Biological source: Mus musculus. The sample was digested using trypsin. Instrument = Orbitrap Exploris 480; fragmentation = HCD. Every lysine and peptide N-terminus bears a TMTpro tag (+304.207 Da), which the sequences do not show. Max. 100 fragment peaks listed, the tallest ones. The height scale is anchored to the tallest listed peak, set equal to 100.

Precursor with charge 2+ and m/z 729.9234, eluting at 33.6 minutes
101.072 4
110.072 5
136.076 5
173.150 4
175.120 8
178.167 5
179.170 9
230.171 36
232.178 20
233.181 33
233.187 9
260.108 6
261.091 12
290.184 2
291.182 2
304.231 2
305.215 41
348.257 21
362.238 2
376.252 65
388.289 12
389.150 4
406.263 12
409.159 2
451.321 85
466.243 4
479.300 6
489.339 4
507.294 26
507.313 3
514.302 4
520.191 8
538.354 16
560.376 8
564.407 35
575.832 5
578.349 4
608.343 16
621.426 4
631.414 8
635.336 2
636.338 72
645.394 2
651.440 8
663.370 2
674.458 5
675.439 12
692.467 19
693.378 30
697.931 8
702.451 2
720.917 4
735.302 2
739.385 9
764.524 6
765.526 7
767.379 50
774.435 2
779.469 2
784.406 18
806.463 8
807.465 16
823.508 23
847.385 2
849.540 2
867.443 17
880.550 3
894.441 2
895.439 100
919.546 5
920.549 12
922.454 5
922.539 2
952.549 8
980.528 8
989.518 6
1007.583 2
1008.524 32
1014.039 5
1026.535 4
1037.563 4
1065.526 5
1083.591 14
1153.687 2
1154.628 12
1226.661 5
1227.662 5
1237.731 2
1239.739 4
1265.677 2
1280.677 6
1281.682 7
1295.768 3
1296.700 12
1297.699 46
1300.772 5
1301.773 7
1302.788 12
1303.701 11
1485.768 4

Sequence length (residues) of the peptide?
The peptide has 7 residues.

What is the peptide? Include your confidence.
AMEMQIK (near certain, 99%)

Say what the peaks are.
immonium Q 101.072 | internal-MQ 260.108 | internal-ME 261.091 | cleaved tag 305.215 | a1 348.257 | b1 376.252 | internal-EMQ 389.150 | y1 451.321 | a2 479.300 | b2 507.294 | internal-MEMQ 520.191 | y2 564.407 | a3 608.343 | b3 636.338 | y3-H2O 674.458 | y3-NH3 675.439 | y3 692.467 | p-H2O 2+ 720.917 | a4 739.385 | b4 767.379 | y4 823.508 | a5 867.443 | b5 895.439 | y5 952.549 | a6 980.528 | b6 1008.524 | y6 1083.591
Further peaks fit a co-eluting peptide: ALAAAGYDVEKNNSR [z=3] - y1 175.120 | b2 489.339 | b3 560.376 | b4 631.414 | b5 702.451 | b7 922.539 | b8 1037.563 | b10 1265.677 | y10 1485.768